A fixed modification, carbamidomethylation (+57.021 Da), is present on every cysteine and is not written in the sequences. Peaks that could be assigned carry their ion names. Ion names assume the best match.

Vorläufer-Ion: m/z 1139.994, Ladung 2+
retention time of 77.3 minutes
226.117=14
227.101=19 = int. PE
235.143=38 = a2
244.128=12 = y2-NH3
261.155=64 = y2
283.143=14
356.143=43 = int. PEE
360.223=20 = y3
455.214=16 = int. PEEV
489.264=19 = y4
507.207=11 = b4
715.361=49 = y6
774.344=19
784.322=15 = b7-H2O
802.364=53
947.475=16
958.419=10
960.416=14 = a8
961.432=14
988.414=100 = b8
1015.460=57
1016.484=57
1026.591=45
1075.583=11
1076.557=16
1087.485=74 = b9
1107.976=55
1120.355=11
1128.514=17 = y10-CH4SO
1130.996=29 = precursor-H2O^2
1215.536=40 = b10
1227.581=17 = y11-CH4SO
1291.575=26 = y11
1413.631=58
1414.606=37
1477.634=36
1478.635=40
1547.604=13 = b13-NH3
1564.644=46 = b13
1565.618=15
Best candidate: YVEDASHWVQM(ox)DSPEEVNK
P(correct): 99%
Chemical formula: C98H143N25O36S | Bonds covered: 8 of 18 | From protein: EPHX4 (MEDL_55303, A0A8S3ULQ1) | Residues: 302-320 | Protein's organism: Mytilus edulis | Observed mass: 2277.973 Da | Order not shown by the fragments: Y1-D4, A5-W8, M11-S13, P14-E15, N18-K19

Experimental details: The analysed material came from Mytilus edulis. Recorded for this sample: material: digestive gland mitochondria; extract: phosphoprotein enrichment; treatment: normoxic control. Peptides were produced with trypsin as the protease. Acquisition instrument: Q Exactive.